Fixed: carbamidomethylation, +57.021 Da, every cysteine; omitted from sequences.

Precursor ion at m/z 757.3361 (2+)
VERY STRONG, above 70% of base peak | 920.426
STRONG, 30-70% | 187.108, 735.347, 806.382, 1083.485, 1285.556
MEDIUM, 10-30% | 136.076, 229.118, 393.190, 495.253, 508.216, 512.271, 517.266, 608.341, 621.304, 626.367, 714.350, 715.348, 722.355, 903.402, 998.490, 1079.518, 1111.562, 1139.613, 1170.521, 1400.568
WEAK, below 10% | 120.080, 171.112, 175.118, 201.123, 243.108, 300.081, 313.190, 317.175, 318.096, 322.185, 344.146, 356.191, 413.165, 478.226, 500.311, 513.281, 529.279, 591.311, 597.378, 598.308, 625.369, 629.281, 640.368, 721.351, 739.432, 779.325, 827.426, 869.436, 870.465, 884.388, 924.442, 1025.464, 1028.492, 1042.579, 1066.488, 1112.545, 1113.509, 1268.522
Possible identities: {"IDDSYNANLDSMR": 0.99}
PTMs: none
Molecular formula: C61H96N18O25S
Theoretical neutral mass: 1512.6515 Da
Mass error: +4.1 ppm
Share of listed intensity explained: 52%
Backbone bonds with an ion: 11 of 12
Protein match: UDP-N-acetylmuramoyl-tripeptide--D-alanyl-D-alanine ligase (murF, A0A857A8L3)
Precursor neutral mass: 1512.658 Da
Cleavage: one end was not made by the enzyme
Fragment assignments: {"immonium Y": 136.08, "y1": 175.12, "a2": 201.12, "b2": 229.12, "DDS-H2O internal": 300.08, "DDS internal": 318.10, "b3": 344.15, "y3": 393.19, "b4-H2O": 413.17, "y4": 508.22, "y5": 621.30, "y6": 735.35, "b7": 779.33, "y7": 806.38, "y8-NH3": 903.40, "y8": 920.43, "y9": 1083.49, "y10": 1170.52, "y11-NH3": 1268.52, "y11": 1285.56, "y12": 1400.57}

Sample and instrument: Species of origin: Schaalia odontolytica. Cleavage enzyme: trypsin. Instrument = Orbitrap Fusion.